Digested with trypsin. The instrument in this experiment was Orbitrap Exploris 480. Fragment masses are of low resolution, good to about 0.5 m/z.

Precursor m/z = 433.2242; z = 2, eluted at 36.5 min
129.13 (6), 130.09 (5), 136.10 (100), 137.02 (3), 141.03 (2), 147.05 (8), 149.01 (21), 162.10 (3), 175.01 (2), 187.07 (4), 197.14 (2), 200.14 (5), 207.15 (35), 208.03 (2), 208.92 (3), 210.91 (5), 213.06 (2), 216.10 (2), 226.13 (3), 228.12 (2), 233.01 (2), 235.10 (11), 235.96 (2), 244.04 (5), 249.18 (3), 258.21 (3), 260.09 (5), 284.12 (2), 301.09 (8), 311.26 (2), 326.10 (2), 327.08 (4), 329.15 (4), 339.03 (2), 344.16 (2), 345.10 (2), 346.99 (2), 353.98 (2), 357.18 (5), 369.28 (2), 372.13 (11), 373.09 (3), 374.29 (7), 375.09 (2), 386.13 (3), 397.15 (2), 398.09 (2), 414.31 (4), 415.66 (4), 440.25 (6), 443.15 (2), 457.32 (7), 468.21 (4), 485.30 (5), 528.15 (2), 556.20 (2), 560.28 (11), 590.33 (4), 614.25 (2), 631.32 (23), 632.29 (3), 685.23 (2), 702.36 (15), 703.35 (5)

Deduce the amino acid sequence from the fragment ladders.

The precursor at m/z 433.2242 with charge 2+ has a neutral mass of 864.434 Da.

y series, C-terminal end first, starting from the mass of water plus a proton (19.018):
y1 147.05: +128.03 = K/Q
y2 260.09: +113.04 = L/I
y3 374.29: +114.20 = N
y(n) 560.28: +185.99 = a gap that could be W, or A + D, or E + G, or S + V
y(n) 631.32: +71.04 = A
y(n) 702.36: +71.04 = A
The whole peptide (MH+) lies 163.08 above the last y ion, matching Y

What the steps support is YAA(185.99 Da)NL(K/Q); they leave the rest open. L = Leu or Ile.

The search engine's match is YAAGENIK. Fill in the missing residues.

Gap 185.99 -> GE (186.064)
The peptide's calculated mass is 864.434 Da.

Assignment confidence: 99%
Peak identities:
y1: 147.05
y2: 260.09
y3: 374.29
y5: 560.28
y6: 631.32
y7: 702.36
b2: 235.10
y1-H2O: 129.13
y3-NH3: 357.18
y4-H2O: 485.30
a2: 207.15
y3 13C: 375.09
y6 13C: 632.29
y7 13C: 703.35